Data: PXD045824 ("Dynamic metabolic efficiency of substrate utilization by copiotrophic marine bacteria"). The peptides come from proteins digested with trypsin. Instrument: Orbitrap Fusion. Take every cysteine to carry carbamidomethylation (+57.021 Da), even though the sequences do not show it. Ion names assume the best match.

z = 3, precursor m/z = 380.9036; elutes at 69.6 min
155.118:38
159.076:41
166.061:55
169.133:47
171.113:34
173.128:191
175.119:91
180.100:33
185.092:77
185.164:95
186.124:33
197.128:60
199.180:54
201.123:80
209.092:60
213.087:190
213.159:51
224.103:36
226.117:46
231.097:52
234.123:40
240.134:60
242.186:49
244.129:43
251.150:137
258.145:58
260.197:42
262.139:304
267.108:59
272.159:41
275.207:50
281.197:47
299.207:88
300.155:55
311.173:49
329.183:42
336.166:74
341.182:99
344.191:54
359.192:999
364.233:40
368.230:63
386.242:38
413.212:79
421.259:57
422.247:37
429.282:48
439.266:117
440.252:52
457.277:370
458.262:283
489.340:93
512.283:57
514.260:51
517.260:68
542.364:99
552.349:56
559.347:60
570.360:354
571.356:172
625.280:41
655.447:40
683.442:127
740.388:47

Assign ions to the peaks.
159.076 int SA, 169.133 int VP-CO, 171.113 int GI, 173.128 int IS-CO, 180.100 y3++, 185.092 int PD-CO, 185.164 int IV-CO, 186.124 b2, 197.128 int VP, 201.123 int IS, 213.087 int PD, 213.159 int IV, 240.134 int GIS-H2O, 244.129 y2-H2O, 258.145 int GIS, 262.139 y2, 272.159 int ISA, 281.197 b3-H2O, 299.207 b3, 329.183 int GISA, 341.182 y3-H2O, 359.192 y3, 368.230 b4-H2O, 386.242 b4, 429.282 a5, 439.266 b5-H2O, 440.252 b5-NH3, 457.277 b5, 458.262 y4, 542.364 a6, 552.349 b6-H2O, 570.360 b6, 655.447 a7, 683.442 b7

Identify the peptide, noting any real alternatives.
KGISALIVPDK
Assignment confidence: confident

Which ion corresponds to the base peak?
The ion y3 accounts for m/z 359.192: the last 3 residues (PDK), charge 1+.

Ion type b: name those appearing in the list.
b2, b3, b4, b5, b6 and b7.

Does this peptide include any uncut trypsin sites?
The peptide has 1, after K1.